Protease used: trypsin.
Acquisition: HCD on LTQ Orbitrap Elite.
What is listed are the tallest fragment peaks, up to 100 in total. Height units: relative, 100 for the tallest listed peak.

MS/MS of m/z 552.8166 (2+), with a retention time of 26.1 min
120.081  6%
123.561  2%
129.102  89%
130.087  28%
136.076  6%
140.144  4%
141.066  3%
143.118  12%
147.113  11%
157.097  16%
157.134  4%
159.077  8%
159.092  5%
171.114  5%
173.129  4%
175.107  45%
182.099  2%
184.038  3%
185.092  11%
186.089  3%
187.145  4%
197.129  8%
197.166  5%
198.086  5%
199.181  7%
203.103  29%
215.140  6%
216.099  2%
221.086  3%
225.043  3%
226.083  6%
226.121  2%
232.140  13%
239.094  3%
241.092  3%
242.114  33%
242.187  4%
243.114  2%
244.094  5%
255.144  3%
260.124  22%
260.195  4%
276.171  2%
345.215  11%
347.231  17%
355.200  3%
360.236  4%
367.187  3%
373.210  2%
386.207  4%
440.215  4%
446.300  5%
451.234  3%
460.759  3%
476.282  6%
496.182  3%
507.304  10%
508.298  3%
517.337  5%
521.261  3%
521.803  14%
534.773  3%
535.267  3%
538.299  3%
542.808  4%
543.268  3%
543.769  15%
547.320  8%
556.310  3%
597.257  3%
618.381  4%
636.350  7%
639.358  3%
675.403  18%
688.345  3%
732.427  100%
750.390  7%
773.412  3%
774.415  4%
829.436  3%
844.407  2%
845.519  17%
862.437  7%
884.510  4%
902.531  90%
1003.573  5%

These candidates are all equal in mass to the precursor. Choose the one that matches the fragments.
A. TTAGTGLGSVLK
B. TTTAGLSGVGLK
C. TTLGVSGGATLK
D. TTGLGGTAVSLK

D, sequence TTGLGGTAVSLK.

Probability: 99%
Identified fragments:
147.113,y1
260.195,y2
347.231,y3
446.300,y4
517.337,y5
618.381,y6
675.403,y7
732.427,y8
845.519,y9
902.531,y10
1003.573,y11
203.103,b2
260.124,b3
373.210,b4
129.102,y1-H2O
130.087,y1-NH3
242.187,y2-H2O
884.510,y10-H2O
185.092,b2-H2O
242.114,b3-H2O
355.200,b4-H2O
175.107,a2
345.215,a4
141.066,internal-TG-H2O
143.118,internal-GL-CO
159.077,internal-TG
171.114,internal-GL
198.086,internal-GGT-H2O
216.099,internal-GGT